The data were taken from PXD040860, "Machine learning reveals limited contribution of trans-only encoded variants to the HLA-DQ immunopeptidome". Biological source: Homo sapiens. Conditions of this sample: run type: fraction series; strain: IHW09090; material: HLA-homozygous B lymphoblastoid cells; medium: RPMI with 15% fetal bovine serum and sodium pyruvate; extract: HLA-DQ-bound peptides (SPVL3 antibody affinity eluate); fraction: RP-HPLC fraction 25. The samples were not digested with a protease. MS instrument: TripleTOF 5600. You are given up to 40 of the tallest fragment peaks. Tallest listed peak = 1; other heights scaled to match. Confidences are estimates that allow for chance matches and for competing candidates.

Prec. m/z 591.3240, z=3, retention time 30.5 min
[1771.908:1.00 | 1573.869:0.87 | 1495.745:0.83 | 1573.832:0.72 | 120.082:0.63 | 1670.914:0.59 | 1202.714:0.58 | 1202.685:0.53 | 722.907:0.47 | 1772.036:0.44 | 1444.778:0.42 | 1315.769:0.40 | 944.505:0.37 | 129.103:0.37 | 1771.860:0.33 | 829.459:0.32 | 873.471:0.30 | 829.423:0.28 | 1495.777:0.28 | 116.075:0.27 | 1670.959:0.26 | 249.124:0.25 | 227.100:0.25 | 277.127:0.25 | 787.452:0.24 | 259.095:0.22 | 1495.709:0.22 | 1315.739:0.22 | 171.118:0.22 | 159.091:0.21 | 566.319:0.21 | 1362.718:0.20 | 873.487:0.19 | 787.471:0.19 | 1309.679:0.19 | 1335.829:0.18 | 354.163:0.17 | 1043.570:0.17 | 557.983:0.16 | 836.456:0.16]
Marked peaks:
- y10²⁺, 566.32
- y11 +A, 1202.69
- y12 +L, 1315.77
- y13 +E, 1444.78
- y13²⁺, 722.91
- y14 +E, 1573.83
- y14²⁺, 787.45
- y15 +P, 1670.91
- y7-NH3, 873.47
- y8-NH3, 944.51
- y9-NH3, 1043.57
- a2, 171.12
- Imm-F, 120.08
Ranked matches:
- TPEELAAVANFIRQRG - fairly confident
Mods: none; Molecular formula: C77H126N24O24; Mass error: +7.0 ppm; Bond coverage: 6 of 15; Protein: DDRGK domain-containing protein 1 (DDRGK1, Q96HY6); Position in protein: 272-287; Organism: Homo sapiens; Order not fixed by the main ion series: A7-G16